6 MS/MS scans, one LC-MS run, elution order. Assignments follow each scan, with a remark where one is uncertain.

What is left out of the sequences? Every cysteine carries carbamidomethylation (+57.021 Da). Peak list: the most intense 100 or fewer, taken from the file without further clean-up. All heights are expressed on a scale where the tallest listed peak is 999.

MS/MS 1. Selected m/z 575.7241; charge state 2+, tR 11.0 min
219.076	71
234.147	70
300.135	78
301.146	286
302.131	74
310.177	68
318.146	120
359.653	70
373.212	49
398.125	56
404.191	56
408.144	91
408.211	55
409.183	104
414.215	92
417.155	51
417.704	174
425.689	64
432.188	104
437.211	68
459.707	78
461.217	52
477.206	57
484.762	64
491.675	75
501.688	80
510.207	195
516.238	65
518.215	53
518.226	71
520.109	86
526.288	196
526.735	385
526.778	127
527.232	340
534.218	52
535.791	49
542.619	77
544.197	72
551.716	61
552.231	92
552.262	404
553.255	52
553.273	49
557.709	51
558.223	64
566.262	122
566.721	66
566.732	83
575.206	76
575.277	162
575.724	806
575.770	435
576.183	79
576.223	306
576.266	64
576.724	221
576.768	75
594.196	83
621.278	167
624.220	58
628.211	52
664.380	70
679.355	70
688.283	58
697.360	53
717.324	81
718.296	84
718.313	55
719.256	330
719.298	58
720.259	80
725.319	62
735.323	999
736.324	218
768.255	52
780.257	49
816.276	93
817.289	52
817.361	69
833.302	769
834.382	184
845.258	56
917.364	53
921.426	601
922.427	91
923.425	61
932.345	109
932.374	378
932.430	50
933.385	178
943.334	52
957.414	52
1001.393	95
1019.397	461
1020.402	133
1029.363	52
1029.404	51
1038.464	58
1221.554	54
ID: MSVNS(ph)GSSSSK, 95%
Modified residues: phosphorylation on S5
Precursor error: -3.2 ppm
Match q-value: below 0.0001
Neutral mass: 1149.434 Da
Interpreted peaks: 219.076 -> b2, 234.147 -> y2, 300.135 -> b3-H2O, 318.146 -> b3, 404.191 -> a4, 408.144 -> y8-H2O 2+, 408.211 -> y4, 417.155 -> y8 2+, 417.704 -> y9-H3PO4 2+, 432.188 -> b4, 461.217 -> y10-H3PO4 2+, 501.688 -> y10-NH3 2+, 510.207 -> y10 2+, 526.735 -> p-H3PO4 2+, 527.232 -> p-H3PO4 2+ M+1, 552.262 -> y6, 558.223 -> b6-H3PO4, 566.721 -> p-H2O 2+, 575.724 -> p 2+, 576.223 -> p 2+ M+1, 576.724 -> p 2+ M+2, 621.278 -> y7-H3PO4, 719.256 -> y7, 720.259 -> y7 M+1, 735.323 -> y8-H3PO4, 736.324 -> y8-H3PO4 M+1, 816.276 -> y8-NH3, 833.302 -> y8, 834.382 -> y9-H3PO4, 921.426 -> y10-H3PO4, 922.427 -> y10-H3PO4 M+1, 923.425 -> y10-H3PO4 M+2, 932.374 -> y9, 933.385 -> y9 M+1, 1001.393 -> y10-H2O, 1019.397 -> y10, 1020.402 -> y10 M+1

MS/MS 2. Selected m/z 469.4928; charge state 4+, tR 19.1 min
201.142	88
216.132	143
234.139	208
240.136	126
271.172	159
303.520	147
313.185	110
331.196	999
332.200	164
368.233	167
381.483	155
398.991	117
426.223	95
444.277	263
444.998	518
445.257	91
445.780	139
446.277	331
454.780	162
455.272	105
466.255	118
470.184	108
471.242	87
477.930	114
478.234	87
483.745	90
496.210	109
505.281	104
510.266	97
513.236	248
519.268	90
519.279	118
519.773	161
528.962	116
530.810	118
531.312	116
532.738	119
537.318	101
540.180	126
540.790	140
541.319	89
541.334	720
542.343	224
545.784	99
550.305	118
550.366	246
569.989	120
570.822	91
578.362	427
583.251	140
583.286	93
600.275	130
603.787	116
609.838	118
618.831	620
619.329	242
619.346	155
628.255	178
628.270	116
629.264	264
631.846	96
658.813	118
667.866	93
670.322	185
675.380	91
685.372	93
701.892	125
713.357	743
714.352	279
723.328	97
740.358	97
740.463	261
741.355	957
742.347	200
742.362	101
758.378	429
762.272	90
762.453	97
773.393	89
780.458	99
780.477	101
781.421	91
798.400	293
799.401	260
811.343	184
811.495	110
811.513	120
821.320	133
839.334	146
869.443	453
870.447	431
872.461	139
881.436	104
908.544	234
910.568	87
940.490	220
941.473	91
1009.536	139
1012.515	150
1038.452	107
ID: ADSRES(ph)LKPAAKPLPSK, 65%; alternatively ADS(ph)RESLKPAAKPLPSK, 35%
Too few site-determining ions to place the modification firmly.
Neutral mass: 1873.942 Da
Interpreted peaks (first sequence): 216.132 -> y2-H2O, 271.172 -> y5 2+, 303.520 -> y9 3+, 313.185 -> y3-H2O, 331.196 -> y3, 332.200 -> y3 M+1, 444.277 -> y4, 444.998 -> p-H3PO4 4+, 445.780 -> y9-H2O 2+, 446.277 -> y9-NH3 2+, 454.780 -> y9 2+, 483.745 -> b9-H3PO4 2+, 519.268 -> b10-H3PO4 2+, 532.738 -> b9 2+, 540.180 -> int. SRES(ph), 541.334 -> y5, 578.362 -> int. PAAKPL, 603.787 -> b11 2+, 618.831 -> b12-H3PO4 2+, 619.329 -> b12-H3PO4 2+ M+1, 628.270 -> b6-H3PO4, 658.813 -> b12-H2O 2+, 740.463 -> y7, 741.355 -> b7-H3PO4, 742.362 -> b7-H3PO4 M+1, 811.495 -> y8, 821.320 -> b7-H2O, 839.334 -> b7, 869.443 -> b8-H3PO4, 870.447 -> b8-H3PO4 M+1, 908.544 -> y9

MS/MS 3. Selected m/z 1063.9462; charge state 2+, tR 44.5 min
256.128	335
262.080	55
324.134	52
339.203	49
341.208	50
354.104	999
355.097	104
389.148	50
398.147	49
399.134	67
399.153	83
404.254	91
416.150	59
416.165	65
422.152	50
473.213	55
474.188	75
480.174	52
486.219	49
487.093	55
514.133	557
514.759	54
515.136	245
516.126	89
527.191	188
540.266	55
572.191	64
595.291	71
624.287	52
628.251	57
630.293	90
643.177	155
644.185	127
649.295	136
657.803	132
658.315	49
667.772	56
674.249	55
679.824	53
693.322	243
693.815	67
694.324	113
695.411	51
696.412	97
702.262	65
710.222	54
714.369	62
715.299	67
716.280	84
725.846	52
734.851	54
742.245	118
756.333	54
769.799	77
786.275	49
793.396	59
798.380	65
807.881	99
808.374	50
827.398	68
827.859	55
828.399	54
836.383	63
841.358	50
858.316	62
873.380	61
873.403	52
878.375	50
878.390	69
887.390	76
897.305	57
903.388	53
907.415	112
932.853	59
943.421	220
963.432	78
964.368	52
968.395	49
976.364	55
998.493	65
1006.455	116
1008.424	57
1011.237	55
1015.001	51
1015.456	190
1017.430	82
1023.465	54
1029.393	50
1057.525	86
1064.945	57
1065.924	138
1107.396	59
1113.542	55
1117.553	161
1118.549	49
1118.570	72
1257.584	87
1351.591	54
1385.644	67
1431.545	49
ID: HPHDIIDDINSGAVECPAS(ph), 90%
Modified residues: phosphorylation on S19
Precursor error: +0.1 ppm
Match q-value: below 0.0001
Neutral mass: 2125.878 Da
Interpreted peaks: 256.128 -> y3-H3PO4, 354.104 -> y3, 389.148 -> int. VEC, 514.133 -> y4, 515.136 -> y4 M+1, 643.177 -> y5, 644.185 -> y5 M+1, 649.295 -> b12-NH3 2+, 657.803 -> b12 2+, 693.322 -> b13 2+, 715.299 -> y7-H3PO4, 742.245 -> y6, 798.380 -> b15-H2O 2+, 878.390 -> b16-H2O 2+, 887.390 -> b16 2+, 943.421 -> b8, 1257.584 -> b11, 1385.644 -> b13

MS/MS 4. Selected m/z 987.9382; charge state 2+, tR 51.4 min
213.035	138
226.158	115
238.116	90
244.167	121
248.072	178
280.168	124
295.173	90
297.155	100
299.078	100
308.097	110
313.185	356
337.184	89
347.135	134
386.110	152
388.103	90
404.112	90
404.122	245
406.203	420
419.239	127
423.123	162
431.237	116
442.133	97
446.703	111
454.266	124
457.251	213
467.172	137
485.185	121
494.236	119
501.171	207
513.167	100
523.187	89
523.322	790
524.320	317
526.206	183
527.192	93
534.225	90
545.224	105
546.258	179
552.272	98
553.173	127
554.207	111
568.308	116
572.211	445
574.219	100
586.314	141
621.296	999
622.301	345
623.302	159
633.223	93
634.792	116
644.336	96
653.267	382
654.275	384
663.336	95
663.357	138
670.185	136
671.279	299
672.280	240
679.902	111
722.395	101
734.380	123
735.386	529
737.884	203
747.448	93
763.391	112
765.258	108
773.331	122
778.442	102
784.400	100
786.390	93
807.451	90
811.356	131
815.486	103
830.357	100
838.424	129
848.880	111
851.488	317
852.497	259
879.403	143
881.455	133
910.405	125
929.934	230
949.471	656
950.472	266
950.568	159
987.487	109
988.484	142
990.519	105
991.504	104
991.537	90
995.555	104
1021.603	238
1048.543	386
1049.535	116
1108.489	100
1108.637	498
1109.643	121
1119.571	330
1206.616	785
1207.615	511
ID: SCSS(ph)PAVSAVSQLPLS(ph)PK, 75%; alternatively SCS(ph)SPAVSAVSQLPLS(ph)PK, 20%
Too few site-determining ions to place the modification firmly.
Neutral mass: 1973.862 Da
Interpreted peaks (first sequence): 244.167 -> y2, 248.072 -> b2, 313.185 -> y3-H3PO4, 404.122 -> b4-H3PO4, 423.123 -> int. SS(ph)PA, 501.171 -> b5-H3PO4, 523.322 -> y5-H3PO4, 572.211 -> b6-H3PO4, 621.296 -> y5, 622.301 -> y5 M+1, 623.302 -> y5 M+2, 644.336 -> y12-H2O 2+, 670.185 -> b6, 671.279 -> b7-H3PO4, 672.280 -> b7-H3PO4 M+1, 734.380 -> y6, 851.488 -> y8-H3PO4, 852.497 -> y8-H3PO4 M+1, 949.471 -> y8, 950.472 -> y8 M+1, 950.568 -> y9-H3PO4, 1021.603 -> y10-H3PO4, 1048.543 -> y9, 1108.637 -> y11-H3PO4, 1109.643 -> y11-H3PO4 M+1, 1119.571 -> y10, 1206.616 -> y11, 1207.615 -> y11 M+1

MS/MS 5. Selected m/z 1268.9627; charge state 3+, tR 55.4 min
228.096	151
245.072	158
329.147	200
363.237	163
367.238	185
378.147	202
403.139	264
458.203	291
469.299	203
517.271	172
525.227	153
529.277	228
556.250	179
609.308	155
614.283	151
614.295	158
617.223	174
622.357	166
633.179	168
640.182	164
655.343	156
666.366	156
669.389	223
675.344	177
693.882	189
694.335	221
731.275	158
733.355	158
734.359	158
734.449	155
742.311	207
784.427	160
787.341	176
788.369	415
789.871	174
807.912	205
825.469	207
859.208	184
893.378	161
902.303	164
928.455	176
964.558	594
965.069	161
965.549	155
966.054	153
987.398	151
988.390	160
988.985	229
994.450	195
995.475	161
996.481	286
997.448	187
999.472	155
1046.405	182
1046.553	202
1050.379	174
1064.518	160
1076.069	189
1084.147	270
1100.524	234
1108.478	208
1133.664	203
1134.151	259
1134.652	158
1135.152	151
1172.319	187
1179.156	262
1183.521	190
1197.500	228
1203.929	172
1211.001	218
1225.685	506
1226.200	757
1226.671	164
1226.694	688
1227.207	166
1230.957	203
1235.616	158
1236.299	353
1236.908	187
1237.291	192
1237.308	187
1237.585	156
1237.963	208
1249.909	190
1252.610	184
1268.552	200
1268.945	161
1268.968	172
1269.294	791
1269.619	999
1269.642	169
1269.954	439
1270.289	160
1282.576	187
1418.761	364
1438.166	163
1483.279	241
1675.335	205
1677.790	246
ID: LLEDS(ph)DSEDEAAPSPLQPALRPNPTAILDEAPKPK, 45%; alternatively LLEDSDS(ph)EDEAAPSPLQPALRPNPTAILDEAPKPK, 10%; alternatively other, 45%
Too few site-determining ions to place the modification firmly.
Neutral mass: 3803.866 Da
Interpreted peaks (first sequence): 669.389 -> y6, 742.311 -> b7-H3PO4, 784.427 -> y7, 964.558 -> y18 2+, 1133.664 -> y21 2+, 1225.685 -> y23 2+, 1236.299 -> p-H3PO4 3+, 1418.761 -> y27 2+, 1483.279 -> y28 2+

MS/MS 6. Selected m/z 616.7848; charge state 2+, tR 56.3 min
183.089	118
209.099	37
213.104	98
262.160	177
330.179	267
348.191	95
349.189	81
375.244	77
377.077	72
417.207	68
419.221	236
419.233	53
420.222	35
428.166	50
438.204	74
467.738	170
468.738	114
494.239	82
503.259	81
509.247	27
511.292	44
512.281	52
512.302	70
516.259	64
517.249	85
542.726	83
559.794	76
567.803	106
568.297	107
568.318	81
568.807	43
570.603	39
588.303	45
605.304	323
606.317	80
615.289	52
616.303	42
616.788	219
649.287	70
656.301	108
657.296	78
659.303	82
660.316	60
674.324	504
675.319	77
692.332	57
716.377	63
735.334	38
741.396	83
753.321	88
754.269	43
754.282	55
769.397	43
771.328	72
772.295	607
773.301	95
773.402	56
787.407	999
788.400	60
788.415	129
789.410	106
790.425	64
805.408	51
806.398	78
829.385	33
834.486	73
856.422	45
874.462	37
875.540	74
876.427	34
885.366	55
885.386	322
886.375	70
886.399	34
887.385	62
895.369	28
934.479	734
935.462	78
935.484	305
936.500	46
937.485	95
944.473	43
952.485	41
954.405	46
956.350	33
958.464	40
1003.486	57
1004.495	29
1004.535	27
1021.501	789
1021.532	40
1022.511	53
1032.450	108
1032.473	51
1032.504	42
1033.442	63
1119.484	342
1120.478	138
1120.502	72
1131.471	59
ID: LSFLS(ph)WGTNK, 99%
Modified residues: phosphorylation on S5
Precursor error: -7.1 ppm
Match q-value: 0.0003
Neutral mass: 1231.555 Da
Interpreted peaks: 330.179 -> b3-H2O, 348.191 -> b3, 419.221 -> y4, 420.222 -> y4 M+1, 467.738 -> y8-H3PO4 2+, 567.803 -> p-H3PO4 2+, 605.304 -> y5, 616.788 -> p 2+, 674.324 -> y6-H3PO4, 716.377 -> b6-H3PO4, 754.282 -> y6-H2O, 772.295 -> y6, 773.301 -> y6 M+1, 773.402 -> b7-H3PO4, 787.407 -> y7-H3PO4, 788.415 -> y7-H3PO4 M+1, 885.386 -> y7, 934.479 -> y8-H3PO4, 935.484 -> y8-H3PO4 M+1, 954.405 -> b8-H2O, 1021.501 -> y9-H3PO4, 1022.511 -> y9-H3PO4 M+1, 1032.450 -> y8, 1119.484 -> y9, 1120.478 -> y9 M+1

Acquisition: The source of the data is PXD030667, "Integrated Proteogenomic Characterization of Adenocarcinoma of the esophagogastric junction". Sample source (organism): Homo sapiens. Digestion: trypsin. Mass spectrometer: autoflex.